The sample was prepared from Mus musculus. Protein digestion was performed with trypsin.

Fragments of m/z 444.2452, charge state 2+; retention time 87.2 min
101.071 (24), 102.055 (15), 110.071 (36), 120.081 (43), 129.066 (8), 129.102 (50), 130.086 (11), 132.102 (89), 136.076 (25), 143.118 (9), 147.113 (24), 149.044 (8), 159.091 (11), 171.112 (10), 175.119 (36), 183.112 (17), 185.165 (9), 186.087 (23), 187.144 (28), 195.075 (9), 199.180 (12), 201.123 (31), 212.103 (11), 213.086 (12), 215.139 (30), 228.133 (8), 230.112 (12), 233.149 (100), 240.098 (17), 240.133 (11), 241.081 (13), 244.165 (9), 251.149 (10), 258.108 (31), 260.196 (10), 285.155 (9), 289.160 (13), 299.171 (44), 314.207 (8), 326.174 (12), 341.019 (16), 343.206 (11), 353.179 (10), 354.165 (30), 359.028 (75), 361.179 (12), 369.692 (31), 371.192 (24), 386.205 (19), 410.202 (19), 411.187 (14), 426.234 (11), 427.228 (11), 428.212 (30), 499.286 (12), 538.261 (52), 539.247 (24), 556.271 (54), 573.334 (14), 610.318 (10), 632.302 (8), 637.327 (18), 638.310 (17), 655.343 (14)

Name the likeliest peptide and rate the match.
QELGQVTL (confidence 0.99)

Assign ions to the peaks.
[(101.071, "a1"), (102.055, "immonium E"), (132.102, "y1"), (143.118, "internal-LG-CO"), (171.112, "internal-LG"), (183.112, "internal-VT-H2O"), (186.087, "internal-GQ"), (201.123, "internal-VT"), (215.139, "y2-H2O"), (228.133, "internal-QV"), (230.112, "a2"), (233.149, "y2"), (240.098, "b2-H2O"), (241.081, "b2-NH3"), (258.108, "b2"), (285.155, "internal-GQV"), (299.171, "internal-LGQ"), (314.207, "y3-H2O"), (353.179, "b3-H2O"), (354.165, "b3-NH3"), (371.192, "b3"), (386.205, "internal-GQVT"), (410.202, "b4-H2O"), (411.187, "b4-NH3"), (428.212, "b4"), (499.286, "y5-H2O"), (538.261, "b5-H2O"), (539.247, "b5-NH3"), (556.271, "b5"), (637.327, "b6-H2O"), (638.310, "b6-NH3"), (655.343, "b6")]

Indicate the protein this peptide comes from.
H-2 class II histocompatibility antigen gamma chain (Cd74, P04441), residues 272 to 279.

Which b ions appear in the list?
b2, b3, b4, b5 and b6.